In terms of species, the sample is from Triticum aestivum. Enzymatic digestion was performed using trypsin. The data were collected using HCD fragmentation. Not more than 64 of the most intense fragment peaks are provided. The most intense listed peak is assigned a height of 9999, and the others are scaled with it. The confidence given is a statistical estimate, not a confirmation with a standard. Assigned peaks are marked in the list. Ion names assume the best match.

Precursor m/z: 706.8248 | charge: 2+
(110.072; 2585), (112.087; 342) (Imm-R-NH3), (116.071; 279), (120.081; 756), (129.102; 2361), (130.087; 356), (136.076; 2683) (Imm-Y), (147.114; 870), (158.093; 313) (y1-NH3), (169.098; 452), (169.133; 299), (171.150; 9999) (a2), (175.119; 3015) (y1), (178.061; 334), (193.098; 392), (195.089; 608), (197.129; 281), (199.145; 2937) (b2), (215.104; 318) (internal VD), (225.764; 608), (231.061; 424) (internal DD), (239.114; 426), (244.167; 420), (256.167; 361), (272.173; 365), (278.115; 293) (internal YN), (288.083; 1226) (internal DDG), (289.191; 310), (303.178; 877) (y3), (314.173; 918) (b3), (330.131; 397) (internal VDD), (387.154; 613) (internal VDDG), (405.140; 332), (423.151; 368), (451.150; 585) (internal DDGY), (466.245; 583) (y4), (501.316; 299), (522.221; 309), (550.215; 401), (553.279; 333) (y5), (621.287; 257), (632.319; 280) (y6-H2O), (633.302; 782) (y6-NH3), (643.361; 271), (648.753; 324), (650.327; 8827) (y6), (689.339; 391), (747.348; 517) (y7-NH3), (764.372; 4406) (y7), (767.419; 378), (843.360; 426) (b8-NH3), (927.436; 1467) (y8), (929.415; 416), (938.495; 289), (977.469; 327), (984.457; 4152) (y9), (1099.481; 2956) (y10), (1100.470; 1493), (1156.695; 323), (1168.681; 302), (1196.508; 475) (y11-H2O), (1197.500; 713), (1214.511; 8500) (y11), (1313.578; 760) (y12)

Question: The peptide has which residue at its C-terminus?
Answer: R (arginine).

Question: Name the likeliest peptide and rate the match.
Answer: VVDDGYNPSYGAR
Estimated probability: 99%